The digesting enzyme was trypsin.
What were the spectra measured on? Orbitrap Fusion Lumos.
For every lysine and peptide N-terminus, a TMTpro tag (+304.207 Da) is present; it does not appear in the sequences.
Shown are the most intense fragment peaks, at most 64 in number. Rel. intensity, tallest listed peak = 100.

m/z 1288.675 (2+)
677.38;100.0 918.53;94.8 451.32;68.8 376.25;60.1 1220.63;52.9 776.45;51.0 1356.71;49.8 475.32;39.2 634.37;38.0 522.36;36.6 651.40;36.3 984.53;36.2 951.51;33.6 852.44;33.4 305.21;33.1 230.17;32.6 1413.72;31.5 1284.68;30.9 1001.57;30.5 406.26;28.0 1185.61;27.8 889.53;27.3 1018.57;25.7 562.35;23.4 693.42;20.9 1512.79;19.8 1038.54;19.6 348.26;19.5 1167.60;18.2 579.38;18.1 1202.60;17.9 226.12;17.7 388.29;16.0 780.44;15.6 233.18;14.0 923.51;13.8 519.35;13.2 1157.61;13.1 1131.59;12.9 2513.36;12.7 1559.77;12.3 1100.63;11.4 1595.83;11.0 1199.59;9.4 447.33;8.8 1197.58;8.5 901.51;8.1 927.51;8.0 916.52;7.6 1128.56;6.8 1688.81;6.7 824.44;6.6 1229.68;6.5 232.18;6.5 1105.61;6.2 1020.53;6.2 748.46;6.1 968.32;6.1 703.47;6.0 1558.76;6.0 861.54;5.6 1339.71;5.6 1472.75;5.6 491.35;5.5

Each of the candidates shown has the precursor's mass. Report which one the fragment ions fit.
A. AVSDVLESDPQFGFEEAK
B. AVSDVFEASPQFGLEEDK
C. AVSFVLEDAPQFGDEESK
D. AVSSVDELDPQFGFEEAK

Option A. Matched fragment ions of the b and y series: 18 for A, 8 for B, 4 for C and 14 for D.

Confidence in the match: 99%
Peak annotations:
| m/z | ion |
|---|---|
| 677.38 | b4 |
| 451.32 | y1 |
| 376.25 | b1 |
| 1220.63 | b9 |
| 776.45 | b5 |
| 1356.71 | y9 |
| 475.32 | b2 |
| 634.37 | y3-NH3 |
| 522.36 | y2 |
| 651.40 | y3 |
| 984.53 | y6 |
| 305.21 | intact tag |
| 889.53 | b6 |
| 1018.57 | b7 |
| 562.35 | b3 |
| 348.26 | a1 |
| 226.12 | PQ internal |
| 780.44 | y4 |
| 1131.59 | y7 |
| 447.33 | a2 |
| 927.51 | y5 |
| 1105.61 | b8 |
| 748.46 | a5 |
| 1558.76 | y11 |
| 861.54 | a6 |